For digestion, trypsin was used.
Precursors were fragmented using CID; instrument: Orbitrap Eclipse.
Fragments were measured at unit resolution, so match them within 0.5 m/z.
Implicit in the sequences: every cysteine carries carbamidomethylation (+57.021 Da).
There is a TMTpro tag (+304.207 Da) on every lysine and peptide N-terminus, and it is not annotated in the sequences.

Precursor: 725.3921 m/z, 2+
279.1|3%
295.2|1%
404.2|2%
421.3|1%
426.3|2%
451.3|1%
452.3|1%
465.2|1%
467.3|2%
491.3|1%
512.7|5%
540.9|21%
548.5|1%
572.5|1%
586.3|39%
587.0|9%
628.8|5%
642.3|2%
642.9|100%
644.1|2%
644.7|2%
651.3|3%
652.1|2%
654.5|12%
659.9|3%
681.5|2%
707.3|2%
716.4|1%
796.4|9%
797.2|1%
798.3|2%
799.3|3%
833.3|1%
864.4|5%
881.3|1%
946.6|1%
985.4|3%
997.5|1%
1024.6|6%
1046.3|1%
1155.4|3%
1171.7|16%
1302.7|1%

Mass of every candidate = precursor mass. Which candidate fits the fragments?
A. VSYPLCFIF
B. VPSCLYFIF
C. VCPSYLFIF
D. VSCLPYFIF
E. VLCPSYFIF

(A)
b and y ions matched in the spectrum: 11 for A, 6 for B, 6 for C, 9 for D and 6 for E.

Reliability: 99%
Annotated peaks: 279.1 y2 +IF; 586.3 y4 +CF; 796.4 y6 +PL; 654.5 b3 +VSY; 864.4 b5 +PL; 1024.6 b6 +C; 1171.7 b7 +F; 797.2 y6 M+1